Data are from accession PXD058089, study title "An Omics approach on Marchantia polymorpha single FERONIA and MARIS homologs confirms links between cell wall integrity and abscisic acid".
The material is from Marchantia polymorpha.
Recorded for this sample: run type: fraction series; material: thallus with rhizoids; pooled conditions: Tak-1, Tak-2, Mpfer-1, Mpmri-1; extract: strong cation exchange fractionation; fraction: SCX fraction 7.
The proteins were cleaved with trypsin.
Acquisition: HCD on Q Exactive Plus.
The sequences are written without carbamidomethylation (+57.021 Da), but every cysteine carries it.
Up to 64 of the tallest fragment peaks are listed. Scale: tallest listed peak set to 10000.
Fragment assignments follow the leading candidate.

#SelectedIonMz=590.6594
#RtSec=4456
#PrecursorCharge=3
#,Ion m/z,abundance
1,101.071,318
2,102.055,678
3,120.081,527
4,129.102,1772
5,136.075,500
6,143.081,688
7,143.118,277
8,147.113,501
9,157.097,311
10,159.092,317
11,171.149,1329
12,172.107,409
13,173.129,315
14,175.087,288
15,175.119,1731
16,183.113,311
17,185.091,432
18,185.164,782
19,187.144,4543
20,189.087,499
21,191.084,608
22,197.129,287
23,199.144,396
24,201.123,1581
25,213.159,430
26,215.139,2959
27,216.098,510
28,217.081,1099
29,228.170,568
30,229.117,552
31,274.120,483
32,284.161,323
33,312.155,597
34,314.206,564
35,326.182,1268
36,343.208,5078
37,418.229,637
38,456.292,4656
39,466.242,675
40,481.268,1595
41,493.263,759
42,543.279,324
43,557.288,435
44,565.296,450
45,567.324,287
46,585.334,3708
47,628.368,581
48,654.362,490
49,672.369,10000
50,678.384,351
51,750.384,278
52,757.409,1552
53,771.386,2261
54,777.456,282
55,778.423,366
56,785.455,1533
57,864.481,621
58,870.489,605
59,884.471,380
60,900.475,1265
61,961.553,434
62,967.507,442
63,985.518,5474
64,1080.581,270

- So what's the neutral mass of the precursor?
  The m/z less the proton mass (1.00728), all multiplied by 3, is 1768.956 Da.

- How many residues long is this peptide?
  The peptide has 16 residues.

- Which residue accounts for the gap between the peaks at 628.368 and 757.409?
  Taking the difference yields 129.041, in agreement with glutamate (E), residue mass 129.043.

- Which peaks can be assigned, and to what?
  175.119	y1
343.208	y3
172.107	y3++
456.292	y4
585.334	y5
672.369	y6
785.455	y7
900.475	y8
778.423	y14++
215.139	b2
314.206	b3
628.368	b6
757.409	b7
870.489	b8
985.518	b9
493.263	b9++
326.182	y3-NH3
567.324	y5-H2O
654.362	y6-H2O
197.129	b2-H2O
967.507	b9-H2O
1080.581	b10-H2O
187.144	a2
173.129	internal-IS-CO
183.113	internal-IS-H2O
185.164	internal-LV-CO
189.087	internal-SE-CO
201.123	internal-IS
213.159	internal-LV
217.081	internal-SE
228.170	internal-VK
229.117	internal-LD
102.055	E immonium

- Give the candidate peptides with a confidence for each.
  TLVKGEELDISELPAR, almost certain

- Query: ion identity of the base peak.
  That peak, m/z 672.369, is y6: the last 6 residues (SELPAR), charge 1+.

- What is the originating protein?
  EKC/KEOPS complex subunit CGI121 (AXG93_2556s1080, A0A176VE37), residues 122 to 137.

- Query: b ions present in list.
  b2, b3, b6, b7, b8 and b9.